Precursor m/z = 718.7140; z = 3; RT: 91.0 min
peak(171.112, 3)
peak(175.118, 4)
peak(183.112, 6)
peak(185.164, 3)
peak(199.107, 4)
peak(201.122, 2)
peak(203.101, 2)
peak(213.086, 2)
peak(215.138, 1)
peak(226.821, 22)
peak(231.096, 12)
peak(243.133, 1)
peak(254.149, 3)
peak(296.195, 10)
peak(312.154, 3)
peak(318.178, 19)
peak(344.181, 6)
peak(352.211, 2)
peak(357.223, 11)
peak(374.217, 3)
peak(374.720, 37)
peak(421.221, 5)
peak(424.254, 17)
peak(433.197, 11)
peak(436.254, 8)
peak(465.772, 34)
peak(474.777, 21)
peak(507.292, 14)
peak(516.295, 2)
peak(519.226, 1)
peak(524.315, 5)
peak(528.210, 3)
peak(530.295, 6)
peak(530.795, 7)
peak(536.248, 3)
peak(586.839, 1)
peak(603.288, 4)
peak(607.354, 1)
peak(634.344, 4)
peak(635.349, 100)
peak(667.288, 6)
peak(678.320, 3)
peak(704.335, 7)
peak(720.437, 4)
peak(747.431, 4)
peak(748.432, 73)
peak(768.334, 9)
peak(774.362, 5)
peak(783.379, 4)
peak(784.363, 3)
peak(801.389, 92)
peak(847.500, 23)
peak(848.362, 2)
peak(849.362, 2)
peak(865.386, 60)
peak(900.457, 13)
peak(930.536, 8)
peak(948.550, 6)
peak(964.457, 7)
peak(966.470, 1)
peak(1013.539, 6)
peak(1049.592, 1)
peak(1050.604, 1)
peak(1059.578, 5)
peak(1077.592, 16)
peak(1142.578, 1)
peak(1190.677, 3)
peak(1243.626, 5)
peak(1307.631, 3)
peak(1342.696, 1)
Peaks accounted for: internal-PT-CO = 171.112; y1 = 175.118; internal-VT-H2O = 183.112; internal-PT = 199.107; internal-VT = 201.122; internal-TE-CO = 203.101; internal-TE-H2O = 213.086; internal-EL-CO = 215.138; internal-TE = 231.096; internal-EL = 243.133; internal-TEL = 344.181; y3-CH4SO = 357.223; y3 = 421.221; y7++ = 433.197; b1 = 436.254; b2 = 507.292; y4-NH3 = 519.226; y4 = 536.248; y5-CH4SO = 603.288; a3 = 607.354; b3 = 635.349; y5 = 667.288; y6-CH4SO = 704.335; a4 = 720.437; b4 = 748.432; y6 = 768.334; y7-CH4SO = 801.389; b5 = 847.500; y7-NH3 = 848.362; y7-NH3 isotope = 849.362; y7 = 865.386; y8-CH4SO = 900.457; b6-H2O = 930.536; b6 = 948.550; y8 = 964.457; y9-CH4SO = 1013.539; a7 = 1049.592; a7 isotope = 1050.604; b7-H2O = 1059.578; b7 = 1077.592; y10-CH4SO = 1142.578; b8 = 1190.677; y11-CH4SO = 1243.626; y11 = 1307.631; y12-CH4SO = 1342.696
Sequences that fit:
- [TMTpro]-MAQLVTELVPTMDM[Oxidation]VR 0.99
Error: -0.8 ppm
Bonds covered: 14 of 15
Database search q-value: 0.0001
Observed mass: 2153.120 Da

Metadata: For digestion, trypsin was used. Spectrometer: Orbitrap Fusion Lumos.